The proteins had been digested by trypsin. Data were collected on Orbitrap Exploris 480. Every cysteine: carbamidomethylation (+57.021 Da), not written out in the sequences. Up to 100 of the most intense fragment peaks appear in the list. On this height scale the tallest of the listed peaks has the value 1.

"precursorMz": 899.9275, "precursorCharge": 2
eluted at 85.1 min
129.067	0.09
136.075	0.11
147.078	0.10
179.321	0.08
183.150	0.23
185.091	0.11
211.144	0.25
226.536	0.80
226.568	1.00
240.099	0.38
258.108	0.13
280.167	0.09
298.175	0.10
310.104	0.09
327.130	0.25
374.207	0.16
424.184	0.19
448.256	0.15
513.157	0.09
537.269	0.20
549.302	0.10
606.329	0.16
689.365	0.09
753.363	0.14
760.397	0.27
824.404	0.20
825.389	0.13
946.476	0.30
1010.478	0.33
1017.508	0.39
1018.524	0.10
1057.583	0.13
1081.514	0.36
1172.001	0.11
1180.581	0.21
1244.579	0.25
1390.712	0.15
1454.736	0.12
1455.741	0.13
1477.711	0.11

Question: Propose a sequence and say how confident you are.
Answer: EQSPLYAWAM(ox)GTGPFK
Probability correct: 0.99
Could also be: none close

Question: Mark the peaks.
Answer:
- 448.256: y4
- 549.302: y5
- 606.329: y6
- 753.363: y7
- 824.404: y8
- 1010.478: y9
- 1081.514: y10
- 1244.579: y11
- 258.108: b2
- 374.207: y3-NH3
- 689.365: y7-CH4SO
- 760.397: y8-CH4SO
- 946.476: y9-CH4SO
- 1180.581: y11-CH4SO
- 1390.712: y13-CH4SO
- 240.099: b2-H2O
- 327.130: b3-H2O
- 424.184: b4-H2O
- 537.269: b5-H2O
- 280.167: SPL-H2O internal
- 298.175: SPL internal
- 136.075: immonium Y

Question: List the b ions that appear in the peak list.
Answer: b2.

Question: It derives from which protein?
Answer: Peptide ABC transporter substrate-binding protein (JM64_03080, A0A172T294, Fervidobacterium pennivorans), residues 243 to 258 (other genes whose proteins hold it: 1).

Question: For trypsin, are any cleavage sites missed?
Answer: None present.

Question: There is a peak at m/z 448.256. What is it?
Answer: m/z 448.256 = y4; the last 4 residues (GPFK), charge 1+.